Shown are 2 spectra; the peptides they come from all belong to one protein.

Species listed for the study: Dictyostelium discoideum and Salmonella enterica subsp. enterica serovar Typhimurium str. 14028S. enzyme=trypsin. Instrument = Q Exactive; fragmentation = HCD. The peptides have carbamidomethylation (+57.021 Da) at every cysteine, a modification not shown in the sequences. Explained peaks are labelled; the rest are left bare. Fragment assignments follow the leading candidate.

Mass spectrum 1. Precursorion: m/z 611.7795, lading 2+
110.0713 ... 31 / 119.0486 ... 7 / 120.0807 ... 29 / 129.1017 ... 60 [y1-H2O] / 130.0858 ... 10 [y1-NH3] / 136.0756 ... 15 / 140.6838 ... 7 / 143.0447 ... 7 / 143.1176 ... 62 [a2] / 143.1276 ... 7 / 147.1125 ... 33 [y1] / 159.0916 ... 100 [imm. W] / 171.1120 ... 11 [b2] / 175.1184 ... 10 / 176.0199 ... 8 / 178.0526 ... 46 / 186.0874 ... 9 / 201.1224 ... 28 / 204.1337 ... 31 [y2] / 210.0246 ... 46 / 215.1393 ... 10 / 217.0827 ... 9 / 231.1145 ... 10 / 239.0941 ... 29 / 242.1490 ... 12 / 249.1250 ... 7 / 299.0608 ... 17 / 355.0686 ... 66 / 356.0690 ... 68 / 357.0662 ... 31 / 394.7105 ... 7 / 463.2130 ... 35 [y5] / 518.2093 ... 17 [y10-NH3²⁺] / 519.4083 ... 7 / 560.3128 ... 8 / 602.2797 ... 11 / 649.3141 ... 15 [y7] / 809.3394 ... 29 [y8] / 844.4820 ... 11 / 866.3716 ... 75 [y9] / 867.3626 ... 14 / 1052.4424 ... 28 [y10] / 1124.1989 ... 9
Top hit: AVWGCSVSGDGK (confidence 0.99)

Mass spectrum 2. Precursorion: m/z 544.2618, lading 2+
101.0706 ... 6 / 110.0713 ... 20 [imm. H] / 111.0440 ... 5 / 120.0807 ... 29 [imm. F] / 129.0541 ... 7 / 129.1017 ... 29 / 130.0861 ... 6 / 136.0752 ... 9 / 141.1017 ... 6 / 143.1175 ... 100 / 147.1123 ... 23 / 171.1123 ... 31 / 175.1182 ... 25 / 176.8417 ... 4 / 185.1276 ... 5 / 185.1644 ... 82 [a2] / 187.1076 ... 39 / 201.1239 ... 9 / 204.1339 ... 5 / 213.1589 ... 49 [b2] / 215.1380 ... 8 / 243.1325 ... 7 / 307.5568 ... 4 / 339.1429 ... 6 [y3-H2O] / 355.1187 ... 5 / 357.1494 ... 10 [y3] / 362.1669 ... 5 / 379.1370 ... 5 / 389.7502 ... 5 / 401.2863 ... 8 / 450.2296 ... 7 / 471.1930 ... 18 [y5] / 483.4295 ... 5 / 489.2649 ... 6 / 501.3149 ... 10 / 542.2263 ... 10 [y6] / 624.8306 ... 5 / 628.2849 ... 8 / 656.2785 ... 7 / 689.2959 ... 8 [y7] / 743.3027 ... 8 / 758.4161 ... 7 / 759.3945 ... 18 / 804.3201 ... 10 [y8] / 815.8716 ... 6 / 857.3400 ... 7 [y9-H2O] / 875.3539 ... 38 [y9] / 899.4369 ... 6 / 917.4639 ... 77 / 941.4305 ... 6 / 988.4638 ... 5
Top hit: VLADFAGGHSN (confidence 0.99)

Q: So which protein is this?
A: NACHT domain-containing protein (DDB_G0293032, Q54CE3, Dictyostelium discoideum).